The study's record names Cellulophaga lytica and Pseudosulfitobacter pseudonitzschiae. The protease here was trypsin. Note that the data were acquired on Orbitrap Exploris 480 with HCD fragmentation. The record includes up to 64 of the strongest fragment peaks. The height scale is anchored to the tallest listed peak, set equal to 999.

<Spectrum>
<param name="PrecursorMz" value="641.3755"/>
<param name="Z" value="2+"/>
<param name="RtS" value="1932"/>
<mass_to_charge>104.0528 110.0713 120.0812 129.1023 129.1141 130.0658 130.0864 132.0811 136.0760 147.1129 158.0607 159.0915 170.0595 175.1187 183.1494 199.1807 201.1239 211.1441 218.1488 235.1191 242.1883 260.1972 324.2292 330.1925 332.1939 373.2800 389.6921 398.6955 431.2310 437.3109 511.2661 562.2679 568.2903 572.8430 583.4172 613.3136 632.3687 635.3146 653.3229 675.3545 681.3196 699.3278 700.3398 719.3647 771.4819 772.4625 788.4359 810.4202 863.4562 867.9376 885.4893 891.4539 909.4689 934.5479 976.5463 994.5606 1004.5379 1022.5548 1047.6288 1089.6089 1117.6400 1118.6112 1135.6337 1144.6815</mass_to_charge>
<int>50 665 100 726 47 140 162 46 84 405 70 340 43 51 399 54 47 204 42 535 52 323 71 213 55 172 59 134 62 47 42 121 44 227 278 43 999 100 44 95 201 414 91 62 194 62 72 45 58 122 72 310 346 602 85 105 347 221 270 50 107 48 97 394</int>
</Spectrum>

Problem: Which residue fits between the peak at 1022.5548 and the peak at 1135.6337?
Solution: The two peaks differ by 113.0789; this matches leucine or isoleucine (L/I), residue mass 113.0841.

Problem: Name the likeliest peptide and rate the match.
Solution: HPIYGMPILLK (99%)

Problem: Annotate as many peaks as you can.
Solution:
y1	147.1129
y2	260.1972
y3	373.2800
y5	583.4172
y7	771.4819
y8	934.5479
y9	1047.6288
y10	1144.6815
y10++	572.8430
b2	235.1191
b4	511.2661
b5	568.2903
b6	699.3278
b7++	398.6955
b8	909.4689
b9	1022.5548
b10	1135.6337
y1-H2O	129.1023
y1-NH3	130.0864
y2-H2O	242.1883
b3-H2O	330.1925
b6-H2O	681.3196
b7-H2O++	389.6921
b8-H2O	891.4539
b9-H2O	1004.5379
a9	994.5606
parent-H2O++	632.3687
int PI-CO	183.1494
int PI	211.1441
int PIL	324.2292
int PIYG	431.2310
int PILL	437.3109
int PIYGM	562.2679
Imm-M	104.0528
Imm-H	110.0713
Imm-Y	136.0760

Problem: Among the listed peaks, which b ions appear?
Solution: b2, b4, b5, b6, b7, b8, b9 and b10.

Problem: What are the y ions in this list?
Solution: y1, y2, y3, y5, y7, y8, y9 and y10.